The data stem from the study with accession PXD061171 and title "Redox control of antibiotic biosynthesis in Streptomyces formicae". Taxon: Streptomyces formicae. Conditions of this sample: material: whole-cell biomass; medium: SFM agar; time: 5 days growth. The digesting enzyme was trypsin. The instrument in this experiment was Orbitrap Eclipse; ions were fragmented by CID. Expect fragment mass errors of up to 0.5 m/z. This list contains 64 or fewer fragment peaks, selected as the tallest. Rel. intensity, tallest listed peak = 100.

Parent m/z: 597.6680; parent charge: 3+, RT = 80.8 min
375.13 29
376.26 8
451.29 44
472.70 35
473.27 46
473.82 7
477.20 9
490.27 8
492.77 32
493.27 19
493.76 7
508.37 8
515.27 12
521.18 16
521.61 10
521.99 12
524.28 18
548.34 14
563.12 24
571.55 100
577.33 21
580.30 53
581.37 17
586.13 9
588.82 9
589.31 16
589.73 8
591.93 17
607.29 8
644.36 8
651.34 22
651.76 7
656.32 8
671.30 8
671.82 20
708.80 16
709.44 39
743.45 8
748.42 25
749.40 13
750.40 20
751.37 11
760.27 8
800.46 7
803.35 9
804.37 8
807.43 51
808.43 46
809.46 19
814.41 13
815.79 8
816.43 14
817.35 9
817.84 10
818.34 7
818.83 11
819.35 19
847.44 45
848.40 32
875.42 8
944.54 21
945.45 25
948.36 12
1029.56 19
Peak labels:
- y3, 375.13
- y4, 490.27
- y6, 750.40
- y7, 807.43
- y8, 944.54
- y8²⁺, 472.70
- b3, 580.30
- b5, 748.42
- b6, 847.44
- b7²⁺, 492.77
- b8²⁺, 521.18
- b10²⁺, 651.34
- b11²⁺ or y13²⁺, 708.80
- p-H2O³⁺, 591.93
- b3 M+1, 581.37
- b5 M+1, 749.40
- y6 M+1, 751.37
Candidates:
1. (+304.21)-AFGPAVHGFLDTVR | high
Explained intensity: 35%
Cleavages seen: 7 of 13
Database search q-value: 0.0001
From protein: SGNH hydrolase-type esterase domain-containing protein (KY5_6885c, A0A291QKB9)
Protein's organism: Streptomyces formicae